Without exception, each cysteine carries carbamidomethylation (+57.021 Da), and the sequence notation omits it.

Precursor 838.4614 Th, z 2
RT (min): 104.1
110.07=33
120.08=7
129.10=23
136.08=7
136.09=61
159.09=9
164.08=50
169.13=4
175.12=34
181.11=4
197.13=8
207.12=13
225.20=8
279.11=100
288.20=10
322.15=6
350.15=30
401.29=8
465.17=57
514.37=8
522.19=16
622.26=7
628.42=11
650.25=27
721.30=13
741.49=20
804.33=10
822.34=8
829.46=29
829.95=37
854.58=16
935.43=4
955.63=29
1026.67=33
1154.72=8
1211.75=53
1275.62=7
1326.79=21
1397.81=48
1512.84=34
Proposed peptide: (+26)-HDADGQATLLNLLLR
Certainty: fairly confident, 90%
Precursor mass error: +1.7 ppm
Bonds covered: 14 of 14
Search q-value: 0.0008
Precursor neutral mass: 1674.908 Da
Annotation: 175.12 y1 +R | 288.20 y2 +L | 401.29 y3 +L | 514.37 y4 +L | 628.42 y5 +N | 741.49 y6 +L | 854.58 y7 +L | 955.63 y8 +T | 1026.67 y9 +A | 1154.72 y10 +Q | 1211.75 y11 +G | 1326.79 y12 +D | 1397.81 y13 +A | 1512.84 y14 +D | 164.08 b1 +(+26)-H | 279.11 b2 +D | 350.15 b3 +A | 465.17 b4 +D | 522.19 b5 +G | 650.25 b6 +Q | 721.30 b7 +A | 822.34 b8 +T | 935.43 b9 +L | 1275.62 b12 +LNL | 804.33 b8-18 | 136.09 a1 | 322.15 a3 | 622.26 a6 | 829.46 p-18^2+ | 829.95 p-17^2+ | 110.07 immonium H

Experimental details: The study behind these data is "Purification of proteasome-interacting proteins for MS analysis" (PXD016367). Species: Homo sapiens. Sample conditions: strain: HCT116; material: cells; genotype: PSMD6-EGFP-3xFLAG knock-in (homozygous); treatment: formaldehyde cross-linking 0.2%; extract: anti-FLAG pull-down, FLAG peptide elution. Digestion of the proteins employed trypsin. Spectra from Q Exactive, fragmentation method HCD.